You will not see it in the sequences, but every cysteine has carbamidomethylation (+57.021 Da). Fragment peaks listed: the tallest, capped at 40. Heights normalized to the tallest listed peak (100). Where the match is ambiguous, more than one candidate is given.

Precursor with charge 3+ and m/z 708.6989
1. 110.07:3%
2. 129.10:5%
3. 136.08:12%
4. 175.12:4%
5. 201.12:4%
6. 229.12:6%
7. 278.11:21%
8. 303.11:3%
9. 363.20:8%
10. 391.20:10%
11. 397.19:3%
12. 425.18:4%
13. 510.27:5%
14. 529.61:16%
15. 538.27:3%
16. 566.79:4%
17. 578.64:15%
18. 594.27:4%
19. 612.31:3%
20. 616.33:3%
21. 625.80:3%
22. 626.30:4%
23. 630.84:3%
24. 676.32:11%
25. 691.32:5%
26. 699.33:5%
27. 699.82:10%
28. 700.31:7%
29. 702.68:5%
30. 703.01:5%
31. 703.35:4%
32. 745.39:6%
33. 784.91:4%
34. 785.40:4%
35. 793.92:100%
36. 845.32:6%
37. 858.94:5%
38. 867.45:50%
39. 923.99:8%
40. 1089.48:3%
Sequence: GGYIFPTQKPNTTTEASRR
Assignment confidence: 90%
Formula: C92H146N28O30 | Theoretical neutral mass: 2123.0760 Da | Mass error: -0.5 ppm | Share of listed intensity explained: 66% | Backbone bonds with an ion: 8 of 18 | Order not shown by the fragments: G1-Y3, T7-Q8, P10-T13, T14-R18
Peak labels:
1. 110.07:3% [n/a]
2. 129.10:5% [n/a]
3. 136.08:12% [imm Y]
4. 175.12:4% [y1]
5. 201.12:4% [n/a]
6. 229.12:6% [n/a]
7. 278.11:21% [b3]
8. 303.11:3% [n/a]
9. 363.20:8% [a4]
10. 391.20:10% [b4]
11. 397.19:3% [n/a]
12. 425.18:4% [n/a]
13. 510.27:5% [a5]
14. 529.61:16% [n/a]
15. 538.27:3% [b5]
16. 566.79:4% [y10^2]
17. 578.64:15% [n/a]
18. 594.27:4% [n/a]
19. 612.31:3% [n/a]
20. 616.33:3% [y16^3]
21. 625.80:3% [n/a]
22. 626.30:4% [n/a]
23. 630.84:3% [y11^2]
24. 676.32:11% [n/a]
25. 691.32:5% [n/a]
26. 699.33:5% [n/a]
27. 699.82:10% [n/a]
28. 700.31:7% [n/a]
29. 702.68:5% [n/a]
30. 703.01:5% [n/a]
31. 703.35:4% [b13^2]
32. 745.39:6% [y13^2]
33. 784.91:4% [y14-18^2]
34. 785.40:4% [y14-17^2]
35. 793.92:100% [y14^2]
36. 845.32:6% [n/a]
37. 858.94:5% [y15-17^2]
38. 867.45:50% [y15^2]
39. 923.99:8% [y16^2]
40. 1089.48:3% [n/a]

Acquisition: The sample: run type: standard. Precursor fragmentation: HCD. Source: synthetic peptides.